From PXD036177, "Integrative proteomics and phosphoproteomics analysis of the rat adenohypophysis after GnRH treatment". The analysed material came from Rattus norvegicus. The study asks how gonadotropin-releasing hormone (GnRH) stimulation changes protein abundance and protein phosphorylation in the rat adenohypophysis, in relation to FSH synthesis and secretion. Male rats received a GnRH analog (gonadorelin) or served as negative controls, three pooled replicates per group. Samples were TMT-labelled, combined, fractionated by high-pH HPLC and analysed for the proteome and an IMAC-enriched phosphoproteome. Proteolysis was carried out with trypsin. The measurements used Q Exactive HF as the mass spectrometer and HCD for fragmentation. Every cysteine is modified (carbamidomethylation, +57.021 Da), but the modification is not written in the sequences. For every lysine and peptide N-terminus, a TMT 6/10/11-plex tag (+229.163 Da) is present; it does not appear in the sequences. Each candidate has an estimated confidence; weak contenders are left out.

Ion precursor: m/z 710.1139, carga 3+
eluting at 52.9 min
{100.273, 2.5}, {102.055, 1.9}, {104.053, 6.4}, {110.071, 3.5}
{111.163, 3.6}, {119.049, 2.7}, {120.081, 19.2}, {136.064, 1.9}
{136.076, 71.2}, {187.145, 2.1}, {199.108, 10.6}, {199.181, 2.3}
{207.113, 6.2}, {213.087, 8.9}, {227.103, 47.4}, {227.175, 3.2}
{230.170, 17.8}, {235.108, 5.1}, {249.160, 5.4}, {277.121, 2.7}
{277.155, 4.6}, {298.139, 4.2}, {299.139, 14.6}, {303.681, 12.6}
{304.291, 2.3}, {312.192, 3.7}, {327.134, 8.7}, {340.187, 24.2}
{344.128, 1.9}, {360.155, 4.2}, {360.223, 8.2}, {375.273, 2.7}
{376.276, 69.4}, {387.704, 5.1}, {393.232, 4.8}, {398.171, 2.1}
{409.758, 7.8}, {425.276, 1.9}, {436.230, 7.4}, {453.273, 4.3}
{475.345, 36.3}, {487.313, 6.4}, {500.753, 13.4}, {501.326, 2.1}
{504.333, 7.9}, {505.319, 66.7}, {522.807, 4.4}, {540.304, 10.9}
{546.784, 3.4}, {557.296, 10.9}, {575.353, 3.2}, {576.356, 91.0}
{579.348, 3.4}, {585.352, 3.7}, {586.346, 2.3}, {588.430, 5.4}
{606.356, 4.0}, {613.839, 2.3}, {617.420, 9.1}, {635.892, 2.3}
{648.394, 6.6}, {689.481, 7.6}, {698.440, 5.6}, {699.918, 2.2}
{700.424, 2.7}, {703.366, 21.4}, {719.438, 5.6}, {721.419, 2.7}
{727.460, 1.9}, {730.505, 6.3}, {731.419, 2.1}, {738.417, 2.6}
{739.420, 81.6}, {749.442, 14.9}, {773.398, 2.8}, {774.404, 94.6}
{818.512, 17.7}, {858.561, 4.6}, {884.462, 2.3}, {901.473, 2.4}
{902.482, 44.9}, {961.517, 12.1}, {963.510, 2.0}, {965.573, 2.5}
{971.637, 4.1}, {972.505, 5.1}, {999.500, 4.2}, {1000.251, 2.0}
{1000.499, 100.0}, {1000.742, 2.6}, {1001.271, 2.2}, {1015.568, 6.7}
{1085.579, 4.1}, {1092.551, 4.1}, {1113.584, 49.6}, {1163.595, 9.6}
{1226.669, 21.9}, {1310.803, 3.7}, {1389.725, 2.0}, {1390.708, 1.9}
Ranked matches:
  APAHLVPEIIQLLQK | 90%
Modified residues: only the fixed ones
Molecular formula: C94[13C]8H172N22[15N]2O24
Theoretical neutral mass: 2127.3185 Da
Cleavages seen: 10 of 14
Source protein: Pumilio homolog 3 (Pum3, Q562C7)
Protein positions: 449-463
Organism: Rattus norvegicus
Measured neutral mass: 2127.320 Da
What each peak is:
ion	m/z
y1	376.276
intact tag	230.170
b6	818.512
b4^2	303.681
y3	617.420
b5^2	360.223
y2	504.333
b6^2	409.758
y2-NH3	487.313
y4	730.505
b5	719.438
y5	858.561
b8^2	522.807
y6	971.637
b4	606.356
immonium H	110.071
b9^2	579.348
b11^2 iso1	700.424
b10^2	635.892
b11^2	699.918
immonium E	102.055